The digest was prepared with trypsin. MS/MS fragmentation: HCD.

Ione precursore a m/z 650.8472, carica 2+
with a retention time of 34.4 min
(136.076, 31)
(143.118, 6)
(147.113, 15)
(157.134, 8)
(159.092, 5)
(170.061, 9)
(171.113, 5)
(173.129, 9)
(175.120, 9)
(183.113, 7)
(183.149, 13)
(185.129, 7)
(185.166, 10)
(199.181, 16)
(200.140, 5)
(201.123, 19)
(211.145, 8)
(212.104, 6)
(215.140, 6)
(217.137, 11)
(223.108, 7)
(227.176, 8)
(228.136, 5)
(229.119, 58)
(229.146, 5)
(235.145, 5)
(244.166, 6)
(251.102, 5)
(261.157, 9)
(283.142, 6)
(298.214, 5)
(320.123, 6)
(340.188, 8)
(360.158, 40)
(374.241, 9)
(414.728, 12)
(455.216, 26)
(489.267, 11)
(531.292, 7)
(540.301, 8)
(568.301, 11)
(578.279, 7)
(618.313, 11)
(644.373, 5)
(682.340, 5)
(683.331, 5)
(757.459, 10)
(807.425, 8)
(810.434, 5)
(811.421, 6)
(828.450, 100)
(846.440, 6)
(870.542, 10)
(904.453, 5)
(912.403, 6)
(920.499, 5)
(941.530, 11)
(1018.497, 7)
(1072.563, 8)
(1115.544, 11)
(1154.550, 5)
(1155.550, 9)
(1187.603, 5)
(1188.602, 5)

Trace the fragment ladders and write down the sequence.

In neutral form, the 2+ precursor at m/z 650.8472 has a mass of 1299.680 Da.

y series, reading in from the C-terminus, initial value water plus a proton (19.018):
y1 147.113: +128.095 = K
y2 261.157: +114.044 = N
y3 374.241: +113.084 = L/I
y4 489.267: +115.026 = D
y5 618.313: +129.046 = E
y7 828.450: +210.137 = a gap (could be L/I + P, in either order)
y8 941.530: +113.080 = L/I
y9 1072.563: +131.033 = M
y10 1187.603: +115.040 = D
From: last y ion; to: whole peptide (MH+); difference: 113.08 = L/I

Reading the b ions from the N-terminus, with a proton (1.007) as the start:
b2 229.119: +228.112 = a gap (could be D + L/I, or E + V, or M + P, in either order)
b3 360.158: +131.039 = M

The steps fix LDML(210.137 Da)EDLNK, where a mass stands for residues that they leave open. L = Leu or Ile.

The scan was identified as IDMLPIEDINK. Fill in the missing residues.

210.137 = PI (calculated 210.137)
Calculated mass 1299.674 Da; observed 1299.680 Da.

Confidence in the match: 99%
Peak identities: y1 = 147.113, int. LP-CO = 183.149, int. IN-CO = 200.140, a2 = 201.123, int. LP = 211.145, int. IN = 228.136, b2 = 229.119, y2 = 261.157, int. PIE = 340.188, b3 = 360.158, y3 = 374.241, y7(2+) = 414.728, int. PIED = 455.216, y4 = 489.267, int. PIEDI = 568.301, y5 = 618.313, int. PIEDIN = 682.340, y7-H2O = 810.434, y7-NH3 = 811.421, y7 = 828.450, y8 = 941.530, y9 = 1072.563, y10 = 1187.603, y10 iso1 = 1188.602